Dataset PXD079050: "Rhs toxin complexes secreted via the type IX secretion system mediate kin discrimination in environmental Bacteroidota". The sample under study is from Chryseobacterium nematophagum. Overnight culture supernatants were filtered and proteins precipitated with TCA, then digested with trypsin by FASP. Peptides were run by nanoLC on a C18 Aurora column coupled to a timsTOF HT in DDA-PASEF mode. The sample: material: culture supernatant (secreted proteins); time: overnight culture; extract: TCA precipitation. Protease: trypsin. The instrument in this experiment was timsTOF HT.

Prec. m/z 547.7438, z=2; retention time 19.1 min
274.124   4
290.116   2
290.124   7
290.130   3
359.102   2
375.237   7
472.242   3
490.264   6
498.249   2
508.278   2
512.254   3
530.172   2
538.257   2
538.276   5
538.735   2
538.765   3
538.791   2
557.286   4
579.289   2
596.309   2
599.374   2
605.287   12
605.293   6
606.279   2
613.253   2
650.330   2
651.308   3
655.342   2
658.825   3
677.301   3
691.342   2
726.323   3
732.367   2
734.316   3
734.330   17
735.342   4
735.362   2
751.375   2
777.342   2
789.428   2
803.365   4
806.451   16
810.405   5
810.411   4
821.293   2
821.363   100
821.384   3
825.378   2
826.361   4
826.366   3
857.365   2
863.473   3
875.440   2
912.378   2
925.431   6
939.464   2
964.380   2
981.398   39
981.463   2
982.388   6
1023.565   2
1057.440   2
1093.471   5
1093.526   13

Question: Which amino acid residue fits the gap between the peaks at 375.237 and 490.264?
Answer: A difference of 115.027 is observed; it matches aspartate (D), residue mass 115.027.

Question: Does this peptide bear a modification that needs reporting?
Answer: Yes, report carbamidomethylation on C2.

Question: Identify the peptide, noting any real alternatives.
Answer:
1. LC[Carbamidomethyl]SEDDTVR (confidence 99%)

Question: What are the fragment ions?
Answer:
mz,ion
274.124,b2
375.237,y3
490.264,y4
538.735,precursor-H2O²⁺
605.287,y5
734.330,y6
803.365,y7-H2O
821.293,b7
821.363,y7
964.380,y8-NH3
981.398,y8

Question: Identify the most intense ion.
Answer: You are looking at y7 at m/z 821.363, which corresponds to the last 7 residues (SEDDTVR), charge 1+.

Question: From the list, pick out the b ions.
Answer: b2 and b7.